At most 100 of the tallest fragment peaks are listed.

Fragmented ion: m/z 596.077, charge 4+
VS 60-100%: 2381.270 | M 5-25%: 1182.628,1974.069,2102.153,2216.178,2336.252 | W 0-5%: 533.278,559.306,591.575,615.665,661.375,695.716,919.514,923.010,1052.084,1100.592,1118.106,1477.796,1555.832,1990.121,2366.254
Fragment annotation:
533.278: b(4)
661.375: b(5)
559.306: b(9)^2+
923.010: b(15)^2+
615.665: b(15)^3+
1974.069: b(16)
2102.153: b(17)
2216.178: b(18)
1100.592: b(9)-NH3
591.575: precursor-H2O^4+
2381.270: precursor
Best hit: RNVYKKEKARVITEEEKNF
Match confidence: 90%
Other possibilities: none
Modified residues: none | Chemical formula: C105H173N31O32 | Explained intensity: 85% | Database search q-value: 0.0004 | Species: Homo sapiens

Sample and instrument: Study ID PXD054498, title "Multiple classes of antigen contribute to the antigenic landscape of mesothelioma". This sample is of Homo sapiens origin. Conditions of this sample: material: pleural effusion cells; clinical group: epithelioid malignant pleural mesothelioma; extract: HLA class I peptides (W6/32 immunoprecipitation). Digestion enzyme: none used. The measurements were made on Bruker Daltonics timsTOF series.